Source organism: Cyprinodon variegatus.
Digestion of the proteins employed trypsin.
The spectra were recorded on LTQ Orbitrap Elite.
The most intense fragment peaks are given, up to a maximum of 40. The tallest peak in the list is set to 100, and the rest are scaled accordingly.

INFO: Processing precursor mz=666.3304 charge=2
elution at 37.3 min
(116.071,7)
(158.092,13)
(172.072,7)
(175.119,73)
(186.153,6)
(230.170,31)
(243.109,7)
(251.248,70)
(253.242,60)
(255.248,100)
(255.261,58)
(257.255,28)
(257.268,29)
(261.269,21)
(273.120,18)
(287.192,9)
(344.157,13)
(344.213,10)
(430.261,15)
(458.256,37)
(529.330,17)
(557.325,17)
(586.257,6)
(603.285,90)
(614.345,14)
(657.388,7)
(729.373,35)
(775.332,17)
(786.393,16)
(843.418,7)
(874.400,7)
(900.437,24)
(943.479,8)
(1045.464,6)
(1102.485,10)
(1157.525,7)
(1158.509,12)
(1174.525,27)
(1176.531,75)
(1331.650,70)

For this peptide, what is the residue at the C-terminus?
Arginine, i.e. R.

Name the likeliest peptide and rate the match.
(+229.16)-GGNVGDGGGAADR 99%

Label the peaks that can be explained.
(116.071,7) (unknown)
(158.092,13) (y1-NH3)
(172.072,7) (int GGG)
(175.119,73) (y1)
(186.153,6) (unknown)
(230.170,31) (cleaved tag)
(243.109,7) (int GGGA)
(251.248,70) (unknown)
(253.242,60) (unknown)
(255.248,100) (unknown)
(255.261,58) (unknown)
(257.255,28) (unknown)
(257.268,29) (unknown)
(261.269,21) (unknown)
(273.120,18) (y2-NH3)
(287.192,9) (b1)
(344.157,13) (y3-NH3)
(344.213,10) (b2)
(430.261,15) (a3)
(458.256,37) (b3)
(529.330,17) (a4)
(557.325,17) (b4)
(586.257,6) (y7-NH3)
(603.285,90) (y7)
(614.345,14) (b5)
(657.388,7) (unknown)
(729.373,35) (b6)
(775.332,17) (y9)
(786.393,16) (b7)
(843.418,7) (b8)
(874.400,7) (y10)
(900.437,24) (b9)
(943.479,8) (unknown)
(1045.464,6) (y12)
(1102.485,10) (unknown)
(1157.525,7) (unknown)
(1158.509,12) (unknown)
(1174.525,27) (unknown)
(1176.531,75) (unknown)
(1331.650,70) (p)

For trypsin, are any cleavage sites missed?
Missed cleavages: none.

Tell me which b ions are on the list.
b1, b2, b3, b4, b5, b6, b7, b8 and b9.

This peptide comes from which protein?
Transitional endoplasmic reticulum ATPase (A0A3Q2CVW5), residues 587 to 599.

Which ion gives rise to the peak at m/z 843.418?
The ion observed at m/z 843.418 is b8. It represents the first 8 residues (GGNVGDGG), charge 1+.